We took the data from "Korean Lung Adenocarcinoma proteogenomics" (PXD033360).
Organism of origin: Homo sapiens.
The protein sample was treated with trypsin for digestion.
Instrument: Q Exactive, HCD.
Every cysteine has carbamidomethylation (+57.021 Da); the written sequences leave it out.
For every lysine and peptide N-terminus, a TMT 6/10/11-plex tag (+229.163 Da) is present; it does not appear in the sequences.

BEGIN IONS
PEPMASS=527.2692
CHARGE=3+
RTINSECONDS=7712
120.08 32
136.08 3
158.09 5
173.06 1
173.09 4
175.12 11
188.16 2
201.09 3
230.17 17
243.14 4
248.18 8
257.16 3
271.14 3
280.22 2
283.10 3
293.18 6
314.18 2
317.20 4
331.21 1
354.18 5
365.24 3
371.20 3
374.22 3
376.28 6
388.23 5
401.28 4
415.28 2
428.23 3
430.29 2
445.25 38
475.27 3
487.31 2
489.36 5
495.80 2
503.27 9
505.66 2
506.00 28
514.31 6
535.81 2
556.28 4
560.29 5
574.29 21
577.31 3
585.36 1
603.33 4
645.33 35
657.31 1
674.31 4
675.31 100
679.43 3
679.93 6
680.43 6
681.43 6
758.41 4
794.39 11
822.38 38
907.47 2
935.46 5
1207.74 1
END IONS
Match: SGEGDFLAEGGGVR (prob. 99%)
Modifications: only the fixed ones
Formula: C64[13C]4H107N18[15N]O24
Monoisotopic mass: 1578.7841 Da
Precursor mass error: +1.1 ppm
Precursor neutral mass: 1578.786 Da
Fragment annotation: immonium F 120.08, y1-17 158.09, internal GD 173.06, internal AE-28 173.09, y1 175.12, internal AE 201.09, whole tag 230.17, y2-17 257.16, internal GGGV 271.14, y3-17 314.18, b1 317.20, y3 331.21, y4-17 371.20, b2 374.22, y4 388.23, y5-17 428.23, y5 445.25, a3 475.27, b3 503.27, y6-18 556.28, b4 560.29, y6 574.29, y7 645.33, b5-18 657.31, b5 675.31, y8 758.41, a6 794.39, b6 822.38, a7 907.47, b7 935.46